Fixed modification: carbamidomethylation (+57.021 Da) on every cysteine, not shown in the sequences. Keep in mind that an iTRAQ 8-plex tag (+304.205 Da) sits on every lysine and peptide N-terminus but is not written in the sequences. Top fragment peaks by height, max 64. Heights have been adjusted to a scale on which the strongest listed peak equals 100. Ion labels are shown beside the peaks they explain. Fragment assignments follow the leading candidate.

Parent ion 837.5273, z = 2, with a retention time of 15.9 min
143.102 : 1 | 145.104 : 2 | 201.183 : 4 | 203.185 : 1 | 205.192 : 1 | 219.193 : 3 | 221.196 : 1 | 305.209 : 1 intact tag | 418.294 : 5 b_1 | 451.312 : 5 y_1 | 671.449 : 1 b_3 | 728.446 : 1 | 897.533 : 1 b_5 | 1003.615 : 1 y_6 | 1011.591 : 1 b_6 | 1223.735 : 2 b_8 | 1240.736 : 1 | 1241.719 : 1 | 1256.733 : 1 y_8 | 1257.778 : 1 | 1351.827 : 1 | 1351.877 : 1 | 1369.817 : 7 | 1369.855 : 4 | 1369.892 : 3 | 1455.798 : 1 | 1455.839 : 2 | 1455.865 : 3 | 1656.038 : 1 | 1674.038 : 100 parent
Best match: LPRPENLVK, probability 0.90
Mods: only the fixed ones
Chemical formula: C62[13C]14H132N20[15N]2O19
Error: -2.9 ppm
Share of listed intensity explained: 74%
Bond coverage: 5 of 8
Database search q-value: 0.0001
Neutral mass: 1673.040 Da

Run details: Sample from Arachis hypogaea. Sample details: run type: fraction series; material: shell; extract: high-pH reversed-phase peptide fraction; itraq channels: mixed treatment conditions. The peptides result from digestion with trypsin. The data come from TripleTOF 5600.